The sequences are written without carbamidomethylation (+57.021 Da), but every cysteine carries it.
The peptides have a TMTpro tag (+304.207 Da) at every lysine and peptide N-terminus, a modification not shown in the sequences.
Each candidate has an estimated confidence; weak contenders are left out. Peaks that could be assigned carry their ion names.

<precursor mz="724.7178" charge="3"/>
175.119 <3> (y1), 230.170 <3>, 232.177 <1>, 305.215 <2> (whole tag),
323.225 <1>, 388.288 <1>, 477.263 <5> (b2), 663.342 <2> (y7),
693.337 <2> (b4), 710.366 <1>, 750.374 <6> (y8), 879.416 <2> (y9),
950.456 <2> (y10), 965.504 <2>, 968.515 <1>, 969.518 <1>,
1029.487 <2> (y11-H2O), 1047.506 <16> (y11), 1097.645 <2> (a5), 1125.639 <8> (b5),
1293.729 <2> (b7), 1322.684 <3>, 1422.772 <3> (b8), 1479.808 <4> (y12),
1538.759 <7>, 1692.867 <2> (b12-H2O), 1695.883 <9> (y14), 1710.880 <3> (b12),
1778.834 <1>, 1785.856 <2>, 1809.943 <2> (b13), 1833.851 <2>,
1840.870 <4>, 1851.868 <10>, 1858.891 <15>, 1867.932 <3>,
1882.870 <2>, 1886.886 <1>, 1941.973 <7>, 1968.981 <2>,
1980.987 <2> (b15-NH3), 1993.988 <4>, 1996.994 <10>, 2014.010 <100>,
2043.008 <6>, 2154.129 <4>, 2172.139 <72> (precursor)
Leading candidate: GDSEKPAESGGSVTSR
Certainty: 0.99
Other contenders: none
Molecular formula: C77[13C]14H152N22[15N]4O34
Calculated monoisotopic mass: 2171.1315 Da
Species: Rattus norvegicus
Measured neutral mass: 2171.132 Da

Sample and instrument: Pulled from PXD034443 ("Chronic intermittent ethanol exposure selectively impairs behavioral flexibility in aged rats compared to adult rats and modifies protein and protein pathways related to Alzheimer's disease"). The biological material was derived from Rattus norvegicus. Sample conditions: material: hippocampus; time: aged (70 weeks old at start); tmt mix: ethanol gavage and water gavage rats; fraction: 16. The enzyme used for digestion was trypsin. Spectra from Q Exactive HF.